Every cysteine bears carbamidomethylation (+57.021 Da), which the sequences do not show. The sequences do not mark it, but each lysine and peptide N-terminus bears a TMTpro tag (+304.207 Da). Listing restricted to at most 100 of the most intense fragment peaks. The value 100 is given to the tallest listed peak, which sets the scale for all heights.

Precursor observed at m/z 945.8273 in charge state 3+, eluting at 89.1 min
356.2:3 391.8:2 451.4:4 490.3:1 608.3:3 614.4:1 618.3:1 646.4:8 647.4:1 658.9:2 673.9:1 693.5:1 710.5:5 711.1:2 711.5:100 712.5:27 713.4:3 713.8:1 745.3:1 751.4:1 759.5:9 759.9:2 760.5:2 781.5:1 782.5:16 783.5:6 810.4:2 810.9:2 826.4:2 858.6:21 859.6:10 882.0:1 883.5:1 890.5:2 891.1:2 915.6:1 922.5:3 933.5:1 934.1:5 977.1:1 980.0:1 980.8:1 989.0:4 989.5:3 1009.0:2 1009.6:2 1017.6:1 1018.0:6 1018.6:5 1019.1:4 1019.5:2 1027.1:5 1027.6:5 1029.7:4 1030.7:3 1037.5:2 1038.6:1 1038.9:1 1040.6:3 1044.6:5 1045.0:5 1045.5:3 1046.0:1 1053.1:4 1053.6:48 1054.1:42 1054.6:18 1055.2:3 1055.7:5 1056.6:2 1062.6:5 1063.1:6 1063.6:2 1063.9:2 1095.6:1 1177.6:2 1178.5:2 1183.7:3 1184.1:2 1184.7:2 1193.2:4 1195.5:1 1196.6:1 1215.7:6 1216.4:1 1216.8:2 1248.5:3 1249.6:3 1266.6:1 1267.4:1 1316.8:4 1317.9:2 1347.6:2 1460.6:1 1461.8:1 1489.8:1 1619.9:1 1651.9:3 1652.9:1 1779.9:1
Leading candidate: GQGVLVGNWTGDYQDGTAPYK with an M+1 precursor (0.85); else something unlisted (0.15)
Modifications: only the fixed ones; Order not fixed by the main ion series: G1-V4, G7-N8, G11-Y13, D15-T17, P19-Y20
Labelled peaks: 451.4 = y1; 711.5 = y3; 356.2 = y3++; 782.5 = y4; 1183.7 = y8; 759.9 = y11++; 810.4 = y12++; 989.0 = y15++; 646.4 = b4; 759.5 = b5; 858.6 = b6; 1029.7 = b8; 1215.7 = b9; 1316.8 = b10; 1651.9 = b13; 890.5 = b14++; 1027.1 = b17++; 1062.6 = b18++; 922.5 = y6-H2O; 1018.0 = b17-H2O++; 1053.6 = b18-H2O++; 647.4 = b4 M+1; 712.5 = y3 M+1; 783.5 = y4 M+1; 859.6 = b6 M+1; 1030.7 = b8 M+1; 1317.9 = b10 M+1; 1652.9 = b13 M+1

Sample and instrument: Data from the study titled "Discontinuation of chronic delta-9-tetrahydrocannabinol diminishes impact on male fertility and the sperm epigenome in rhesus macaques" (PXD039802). Sample organism: Macaca mulatta. Sample conditions: run type: fraction series; material: seminal fluid; mixed conditions: pre-THC, moderate THC, heavy THC and post-discontinuation samples plus pooled reference. Proteolysis was carried out with trypsin. Data acquired on Orbitrap Fusion. Fragment masses are of low resolution, good to about 0.5 m/z.